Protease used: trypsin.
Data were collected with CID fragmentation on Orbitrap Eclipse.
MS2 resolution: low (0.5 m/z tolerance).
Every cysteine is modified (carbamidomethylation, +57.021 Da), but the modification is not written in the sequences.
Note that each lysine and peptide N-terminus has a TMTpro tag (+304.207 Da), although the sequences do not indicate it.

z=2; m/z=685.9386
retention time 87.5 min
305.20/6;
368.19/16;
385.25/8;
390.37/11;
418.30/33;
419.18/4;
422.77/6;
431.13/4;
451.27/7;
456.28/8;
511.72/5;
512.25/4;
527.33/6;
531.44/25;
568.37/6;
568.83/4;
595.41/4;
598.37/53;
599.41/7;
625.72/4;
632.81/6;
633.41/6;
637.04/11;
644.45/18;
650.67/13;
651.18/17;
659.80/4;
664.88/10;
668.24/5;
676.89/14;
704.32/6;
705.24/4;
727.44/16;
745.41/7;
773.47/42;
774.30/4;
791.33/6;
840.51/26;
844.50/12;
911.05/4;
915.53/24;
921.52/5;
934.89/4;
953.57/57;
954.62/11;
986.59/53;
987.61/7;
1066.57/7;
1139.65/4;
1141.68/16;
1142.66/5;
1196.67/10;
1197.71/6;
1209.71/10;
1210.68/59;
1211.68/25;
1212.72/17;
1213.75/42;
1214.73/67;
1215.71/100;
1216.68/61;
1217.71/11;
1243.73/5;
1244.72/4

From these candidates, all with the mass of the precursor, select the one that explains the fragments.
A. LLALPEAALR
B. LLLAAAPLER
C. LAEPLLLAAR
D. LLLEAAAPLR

Answer D: LLLEAAAPLR.

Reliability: confident
Peaks accounted for: 368.19 is y3-NH3, 385.25 is y3, 390.37 is a1, 418.30 is b1, 419.18 is b1 13C, 456.28 is y4, 527.33 is y5, 531.44 is b2, 598.37 is y6, 599.41 is y6 13C, 644.45 is b3, 676.89 is precursor-H2O 2+, 727.44 is y7, 745.41 is a4, 773.47 is b4, 774.30 is b4 13C, 840.51 is y8, 844.50 is b5, 915.53 is b6, 953.57 is y9, 954.62 is y9 13C, 986.59 is b7, 987.61 is b7 13C, 1196.67 is b9, 1197.71 is b9 13C